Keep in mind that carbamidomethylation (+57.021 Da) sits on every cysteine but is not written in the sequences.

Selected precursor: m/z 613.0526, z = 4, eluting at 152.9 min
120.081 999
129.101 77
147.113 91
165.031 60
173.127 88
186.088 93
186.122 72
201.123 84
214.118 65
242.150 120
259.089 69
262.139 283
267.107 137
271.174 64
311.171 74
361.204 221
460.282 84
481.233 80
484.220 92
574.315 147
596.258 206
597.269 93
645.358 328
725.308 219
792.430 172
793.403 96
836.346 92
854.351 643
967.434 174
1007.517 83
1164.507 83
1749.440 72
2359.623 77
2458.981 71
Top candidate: HELTDEELQSLFTNFANVVDK (0.99)
Elemental formula: C108H165N27O38
Protein: Afamin (AFM, P43652)
Location: 559-579
Species: Homo sapiens
Observed mass: 2448.181 Da
Residues whose order the peaks leave open: H1-E2, L3-T4, Q9-F12, T13-N14
Assignments: 120.081 [imm. F], 854.351 [b7], 645.358 [y6], 262.139 [y2], 361.204 [y3], 725.308 [b6], 596.258 [b5], 967.434 [b8], 792.430 [y7], 574.315 [y5], 267.107 [b2], 242.150 [int LQ], 186.088 [int AN], 836.346 [b7-H2O], 484.220 [b8++], 147.113 [y1], 173.127 [int SL-CO], 201.123 [int SL], 460.282 [y4], 1164.507 [b10-H2O], 1007.517 [y9], 481.233 [b4], 129.101 [y1-H2O], 186.122 [int NV-CO], 259.089 [int EE], 214.118 [int NV]

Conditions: Organism: Homo sapiens. Sample conditions: material: L-PRF conditioned medium; extract: conditioned medium, 3 kDa ultrafiltration. Digestion was done with trypsin. These are HCD spectra acquired on LTQ Orbitrap Elite.